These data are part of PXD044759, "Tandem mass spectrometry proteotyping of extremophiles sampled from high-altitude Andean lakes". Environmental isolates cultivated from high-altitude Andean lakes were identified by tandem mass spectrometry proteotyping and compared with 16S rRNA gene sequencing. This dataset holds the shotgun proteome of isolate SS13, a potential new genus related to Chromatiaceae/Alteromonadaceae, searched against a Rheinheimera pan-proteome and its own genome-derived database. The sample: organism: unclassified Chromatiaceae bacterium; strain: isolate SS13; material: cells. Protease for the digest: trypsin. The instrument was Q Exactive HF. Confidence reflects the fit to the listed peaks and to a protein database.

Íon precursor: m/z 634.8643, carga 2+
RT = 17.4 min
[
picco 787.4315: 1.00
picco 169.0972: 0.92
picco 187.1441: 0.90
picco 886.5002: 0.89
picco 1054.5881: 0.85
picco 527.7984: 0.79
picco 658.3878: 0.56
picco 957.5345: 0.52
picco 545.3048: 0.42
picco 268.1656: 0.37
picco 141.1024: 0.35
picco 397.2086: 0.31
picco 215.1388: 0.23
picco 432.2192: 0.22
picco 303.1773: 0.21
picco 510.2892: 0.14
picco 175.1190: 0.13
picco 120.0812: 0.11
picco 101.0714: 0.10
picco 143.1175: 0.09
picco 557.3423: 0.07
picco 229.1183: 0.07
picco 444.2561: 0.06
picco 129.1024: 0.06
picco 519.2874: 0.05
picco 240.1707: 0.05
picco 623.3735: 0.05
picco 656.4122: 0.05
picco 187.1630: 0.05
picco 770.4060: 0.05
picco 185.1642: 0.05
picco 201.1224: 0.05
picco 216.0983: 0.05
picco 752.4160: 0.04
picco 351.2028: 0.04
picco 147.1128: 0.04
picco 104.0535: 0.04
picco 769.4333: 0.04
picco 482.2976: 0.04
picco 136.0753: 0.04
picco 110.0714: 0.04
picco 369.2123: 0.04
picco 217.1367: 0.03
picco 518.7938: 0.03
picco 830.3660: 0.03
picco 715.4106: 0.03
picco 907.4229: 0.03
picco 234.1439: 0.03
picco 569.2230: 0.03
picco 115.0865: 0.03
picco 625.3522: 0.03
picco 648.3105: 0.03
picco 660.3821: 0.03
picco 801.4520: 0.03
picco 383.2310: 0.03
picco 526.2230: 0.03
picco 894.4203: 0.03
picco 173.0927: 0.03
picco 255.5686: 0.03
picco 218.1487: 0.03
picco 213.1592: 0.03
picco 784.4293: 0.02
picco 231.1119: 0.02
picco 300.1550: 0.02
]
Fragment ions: 175.1190 y1+; 303.1773 y2+; 432.2192 y3+; 545.3048 y4+; 658.3878 y5+; 787.4315 y6+; 886.5002 y7+; 957.5345 y8+; 1054.5881 y9+; 527.7984 y9++; 215.1388 b2+; 383.2310 b4+; 482.2976 b5+; 770.4060 y6-NH3+; 518.7938 y9-H2O++; 519.2874 y9-NH3++; 187.1441 a2+; 141.1024 int PA-CO; 169.0972 int PA; 201.1224 int VE-CO; 229.1183 int VE; 268.1656 int PAV; 300.1550 int AVE; 397.2086 int PAVE; 510.2892 int PAVEI; 623.3735 int PAVEIL; 101.0714 Imm-Q
Potential peptides:
1. TLPAVEILEQR - secure, 99%
Mods: none
Formula: C56H97N15O18
Error: +0.4 ppm
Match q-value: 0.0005
Order taken from the database: T1-L2